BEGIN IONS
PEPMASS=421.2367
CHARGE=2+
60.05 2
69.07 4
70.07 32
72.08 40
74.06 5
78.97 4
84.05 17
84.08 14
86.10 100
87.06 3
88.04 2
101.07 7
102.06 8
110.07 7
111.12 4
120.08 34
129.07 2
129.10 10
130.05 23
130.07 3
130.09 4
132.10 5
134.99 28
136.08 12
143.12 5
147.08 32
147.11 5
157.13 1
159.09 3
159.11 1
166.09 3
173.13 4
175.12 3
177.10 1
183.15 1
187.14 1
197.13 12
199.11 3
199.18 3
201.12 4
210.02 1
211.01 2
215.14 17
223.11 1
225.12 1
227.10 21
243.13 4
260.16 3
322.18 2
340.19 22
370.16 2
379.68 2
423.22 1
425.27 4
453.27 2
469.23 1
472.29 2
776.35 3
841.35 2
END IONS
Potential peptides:
- ELPELLQ, probability 0.85
- another sequence or form, probability 0.15
Mods: none
Elemental formula: C38H64N8O13
Calculated mass: 840.4593 Da
Error: -0.5 ppm
Share of listed intensity explained: 55%
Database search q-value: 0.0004
Neutral mass: 840.459 Da
Specificity: one end was not made by the enzyme
Residues whose order the peaks leave open: E1-L2
Identified fragments: 147.08 (y1 +Q) | 260.16 (y2 +L) | 243.13 (b2 +EL) | 340.19 (b3 +P) | 469.23 (b4 +E) | 129.07 (y1-H2O) | 130.05 (y1-NH3) | 225.12 (b2-H2O) | 322.18 (b3-H2O) | 102.06 (a1) | 215.14 (a2) | 199.11 (internal PE-CO) | 227.10 (internal PE) | 453.27 (internal LPEL) | 70.07 (immonium P) | 84.05 (immonium E-H2O) | 86.10 (immonium L/I) | 101.07 (immonium Q)

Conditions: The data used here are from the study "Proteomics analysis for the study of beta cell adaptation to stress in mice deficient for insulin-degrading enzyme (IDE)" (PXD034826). The sample analysed here came from Mus musculus. The sample: strain: NOD; material: pancreatic islets. Protease for the digest: trypsin. Note that the instrument was timsTOF. Multiply charged fragments may be listed at their singly charged m/z, since the data were charge-deconvoluted.